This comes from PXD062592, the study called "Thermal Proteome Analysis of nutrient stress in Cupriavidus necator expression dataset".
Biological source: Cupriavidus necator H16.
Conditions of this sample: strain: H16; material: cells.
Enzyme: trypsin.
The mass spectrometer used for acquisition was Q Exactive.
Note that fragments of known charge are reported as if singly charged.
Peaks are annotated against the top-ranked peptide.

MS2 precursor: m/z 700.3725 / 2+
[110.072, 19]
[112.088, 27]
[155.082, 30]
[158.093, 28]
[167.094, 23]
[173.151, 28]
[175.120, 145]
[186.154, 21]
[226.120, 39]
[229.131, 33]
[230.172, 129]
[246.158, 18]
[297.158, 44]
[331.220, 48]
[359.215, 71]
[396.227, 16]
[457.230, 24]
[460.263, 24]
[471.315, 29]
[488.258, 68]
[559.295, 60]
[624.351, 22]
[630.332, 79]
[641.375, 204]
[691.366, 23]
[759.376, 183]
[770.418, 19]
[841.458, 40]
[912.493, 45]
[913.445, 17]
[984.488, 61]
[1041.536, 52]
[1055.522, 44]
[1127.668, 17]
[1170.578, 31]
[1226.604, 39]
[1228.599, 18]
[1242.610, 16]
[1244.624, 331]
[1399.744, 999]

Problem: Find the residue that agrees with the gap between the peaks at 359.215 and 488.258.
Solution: The observed gap, 129.043, agrees with the residue mass of glutamate (E), 129.043.

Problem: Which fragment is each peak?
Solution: imm. R-NH3 112.09; internal-PG 155.08; y1-NH3+ 158.09; y1+ 175.12; internal-PGA 226.12; y2-NH3+ 229.13; cleaved tag 230.17; y2+ 246.16; internal-PGAA 297.16; a1+ 331.22; b1+ 359.22; internal-PGAAV 396.23; a2+ 460.26; b2+ 488.26; b3+ 559.30; y7-NH3+ 624.35; b4+ 630.33; y7+ 641.38; prec-H2O++ 691.37; b5+ 759.38; y8+ 770.42; y9+ 841.46; y10+ 912.49; b7+ 913.45; b8+ 984.49; y11+ 1041.54; b9+ 1055.52; prec+ 1399.74

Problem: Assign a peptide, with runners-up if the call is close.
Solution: (tmt)-EEAAEPGAAVAR
Assignment confidence: 0.99
Other candidates: none in contention